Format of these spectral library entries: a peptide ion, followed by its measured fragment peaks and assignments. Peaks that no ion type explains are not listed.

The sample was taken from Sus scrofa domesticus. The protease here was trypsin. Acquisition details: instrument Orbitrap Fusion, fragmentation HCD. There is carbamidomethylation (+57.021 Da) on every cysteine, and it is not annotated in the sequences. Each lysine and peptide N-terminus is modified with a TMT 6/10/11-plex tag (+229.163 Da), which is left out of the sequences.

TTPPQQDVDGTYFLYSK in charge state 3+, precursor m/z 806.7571
120.0805:10 (F immonium)
136.0755:36 (Y immonium)
187.1076:4 (internal DV-CO)
215.1022:3 (internal DV)
226.1182:6 (internal PQ)
230.1698:43 (intact tag)
233.1651:6 (internal FL-CO)
244.0924:16 (internal QD)
256.0923:6 (internal DGT-H2O)
261.1600:5 (internal FL)
274.1025:3 (internal DGT)
283.1436:7 (internal YF-CO)
311.1378:5 (internal YF)
323.1711:7 (internal PPQ)
331.2173:12 (b1+)
376.2753:35 (y1+)
404.2704:6 (a2+)
414.2542:9 (b2-H2O+)
424.2225:3 (internal YFL)
432.2651:100 (b2+)
451.2290:4 (internal PPQQ)
458.1858:3 (internal QDVD)
463.3072:67 (y2+)
469.2021:5 (internal PQQD)
529.3157:4 (b3+)
566.2557:25 (internal PPQQD)
608.3597:6 (b4-H2O+)
626.3699:76 (b4+)
665.3272:4 (internal PPQQDV)
726.4368:8 (a5+)
739.4541:38 (y4+)
754.4283:40 (b5+)
882.4865:11 (b6+)
886.5223:33 (y5+)
980.4949:3 (b7-NH3+)
997.5135:27 (b7+)
1049.5880:8 (y6+)
1096.5746:6 (b8+)
1211.6078:6 (b9+)
Match probability: 0.99

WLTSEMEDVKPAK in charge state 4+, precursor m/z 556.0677
102.0549:11 (E immonium)
104.0528:11 (M immonium)
141.1021:4 (internal PA-CO)
169.0968:3 (internal PA)
189.0865:3 (internal TS)
199.0711:7 (internal SE-H2O)
217.0814:6 (internal SE)
227.0665:3 (internal ED-H2O)
230.1700:100 (intact tag)
233.0951:4 (internal EM-CO)
245.0767:4 (internal ED)
261.0902:5 (internal EM)
272.6862:9 (y3++)
376.1182:4 (internal MED)
376.2757:36 (y1+)
388.2533:4 (a1+)
416.2493:24 (b1+)
447.3129:20 (y2+)
451.3154:34 (y4++)
457.3339:6 (internal VK)
500.8496:31 (y5++)
526.3541:3 (y3-H2O+)
529.3334:25 (b2+)
544.3657:91 (y3+)
558.3633:29 (y6++)
572.3607:19 (internal DVK)
612.3701:11 (b3-H2O+)
613.8789:6 (y7-H2O++)
622.8846:22 (y7++)
630.3804:22 (b3+)
688.4044:11 (y8++)
689.4160:6 (a4+)
699.4034:18 (b4-H2O+)
701.4039:14 (internal EDVK)
717.4138:17 (b4+)
818.4603:13 (a5+)
828.4449:10 (b5-H2O+)
846.4548:53 (b5+)
977.4895:11 (b6+)
1221.5564:4 (b8+)
Match probability: 0.99

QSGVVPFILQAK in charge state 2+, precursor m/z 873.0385
101.0709:5 (Q immonium)
120.0808:9 (F immonium)
230.1699:100 (intact tag)
330.2338:11 (a1+)
358.2282:22 (b1+)
376.2752:62 (y1+)
417.2666:4 (a2+)
445.2607:8 (b2+)
447.3124:24 (y2+)
484.2730:4 (b3-H2O+)
502.2818:22 (b3+)
573.3547:22 (a4+)
575.3706:19 (y3+)
601.3497:61 (b4+)
672.4213:9 (a5+)
682.4091:4 (b5-H2O+)
688.4539:16 (y4+)
700.4170:59 (b5+)
801.5374:5 (y5+)
944.5396:12 (b7+)
948.6001:4 (y6+)
1045.6566:32 (y7+)
1057.6187:7 (b8+)
1144.7247:5 (y8+)
1145.7271:5 (y8+ 13C)
1170.6970:4 (b9+)
1171.7054:4 (b9+ 13C)
1387.8483:4 (y11+)
Match probability: 0.99

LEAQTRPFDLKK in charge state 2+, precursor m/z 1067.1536
102.0547:3 (E immonium)
230.1697:100 (intact tag)
315.2597:14 (a1+)
343.2531:12 (b1+)
376.2753:32 (y1+)
472.2964:21 (b2+)
644.3459:8 (b9++)
671.3925:13 (b4+)
731.9570:9 (y8++)
733.5317:15 (y2+)
831.5067:24 (y10++)
832.0091:31 (y10++ 13C)
846.6174:92 (y3+)
879.5190:16 (b11++)
928.5391:16 (b6+)
1058.1451:23 (precursor-H2O++)
1058.6405:77 (precursor-NH3++)
1205.7640:20 (y6+)
1287.6854:47 (b9+)
1288.6910:50 (b9+ 13C)
Match probability: 0.99

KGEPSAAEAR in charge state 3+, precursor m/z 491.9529
102.0548:17 (E immonium)
158.0921:34 (y1-NH3+)
175.1185:90 (y1+)
229.1288:19 (y2-NH3+)
230.1698:92 (intact tag)
246.1558:100 (y2+)
387.2497:60 (b3++)
435.7769:14 (b4++)
470.2863:9 (b5-H2O++)
479.2914:48 (b5++)
505.8046:9 (b6-H2O++)
514.8105:54 (b6++)
550.3289:29 (b7++)
604.3022:15 (y6+)
614.8494:34 (b8++)
701.3562:42 (y7+)
887.4178:22 (y9+)
Match probability: 0.99

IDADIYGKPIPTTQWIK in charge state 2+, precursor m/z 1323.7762
230.1698:100 (intact tag)
315.2588:15 (a1+)
343.2538:27 (b1+)
376.2753:54 (y1+)
415.2870:4 (internal GK)
428.2148:4 (internal PTTQ)
458.2808:27 (b2+)
489.3589:24 (y2+)
529.3187:5 (b3+)
578.3490:4 (internal YGK)
614.2938:4 (internal PTTQW)
625.4250:4 (internal GKPI)
644.3438:73 (b4+)
667.8896:11 (b8++)
675.4374:26 (y3+)
691.4321:6 (internal IYGK)
716.4160:3 (b9++)
729.4315:3 (a5+)
757.4268:25 (b5+)
772.9556:14 (b10++)
803.4957:9 (y4+)
835.5214:6 (y10++)
864.0300:4 (y11++)
904.5447:7 (y5+)
913.5293:3 (b13-H2O++)
920.4890:14 (b6+)
945.5624:7 (y12++)
977.5174:7 (b7+)
1002.1044:14 (y13++)
1079.5925:6 (b15++)
1095.1367:5 (y15++)
1095.6375:9 (y15++ 13C)
1102.6407:44 (y7+)
1136.1365:3 (b16++)
1312.7758:22 (y9+)
1334.7670:15 (b8+)
1544.9001:6 (b10+)
Match probability: 0.99